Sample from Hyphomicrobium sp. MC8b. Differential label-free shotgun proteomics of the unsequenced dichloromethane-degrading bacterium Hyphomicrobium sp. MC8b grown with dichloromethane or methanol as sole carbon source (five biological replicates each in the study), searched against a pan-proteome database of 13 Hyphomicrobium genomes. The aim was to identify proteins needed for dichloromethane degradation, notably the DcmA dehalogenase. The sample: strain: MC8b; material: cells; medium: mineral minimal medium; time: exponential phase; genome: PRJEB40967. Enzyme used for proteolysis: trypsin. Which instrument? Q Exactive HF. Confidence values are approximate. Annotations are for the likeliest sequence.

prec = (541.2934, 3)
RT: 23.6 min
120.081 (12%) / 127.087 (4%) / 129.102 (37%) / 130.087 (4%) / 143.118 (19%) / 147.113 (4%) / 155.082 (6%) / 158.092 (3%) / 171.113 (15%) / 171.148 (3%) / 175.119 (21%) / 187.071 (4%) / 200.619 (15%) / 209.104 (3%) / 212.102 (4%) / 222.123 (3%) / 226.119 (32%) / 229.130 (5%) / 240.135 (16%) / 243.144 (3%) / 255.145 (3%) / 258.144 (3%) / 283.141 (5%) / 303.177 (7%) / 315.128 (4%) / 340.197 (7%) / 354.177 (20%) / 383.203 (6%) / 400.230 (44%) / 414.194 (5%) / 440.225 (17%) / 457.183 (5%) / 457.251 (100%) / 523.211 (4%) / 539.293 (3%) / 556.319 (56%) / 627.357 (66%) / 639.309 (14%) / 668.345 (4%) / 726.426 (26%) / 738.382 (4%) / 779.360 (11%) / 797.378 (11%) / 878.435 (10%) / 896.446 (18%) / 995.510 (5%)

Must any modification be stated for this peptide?
No, nothing to report.

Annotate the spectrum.
175.119 [y1] | 303.177 [y3] | 400.230 [y4] | 200.619 [y4^2] | 457.251 [y5] | 229.130 [y5^2] | 556.319 [y6] | 627.357 [y7] | 726.426 [y8] | 258.144 [b2] | 797.378 [b7] | 896.446 [b8] | 995.510 [b9] | 158.092 [y1-17] | 383.203 [y4-17] | 440.225 [y5-17] | 539.293 [y6-17] | 240.135 [b2-18] | 779.360 [b7-18] | 878.435 [b8-18] | 127.087 [internal GP-28] | 143.118 [internal VA-28] | 155.082 [internal GP] | 171.113 [internal VA] | 187.071 [internal GE] | 212.102 [internal GPG] | 226.119 [internal PQ] | 283.141 [internal GPGA] | 315.128 [internal QGE] | 354.177 [internal PQQ] | 639.309 [internal PQQGEV]

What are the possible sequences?
EKPQQGEVVAVGPGAR 99%

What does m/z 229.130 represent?
You are looking at y5^2 at m/z 229.130, which corresponds to the last 5 residues (GPGAR), charge 2+.

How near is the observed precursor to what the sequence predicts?
The calculated m/z equals 541.2934; accordingly, the error equals 0.0 ppm.

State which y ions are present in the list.
y1, y3, y4, y5, y6, y7 and y8.

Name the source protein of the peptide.
Co-chaperonin GroES (groES, A0A1I7MY54, Hyphomicrobium facile), residues 33 to 48 (shared; other genes: 1).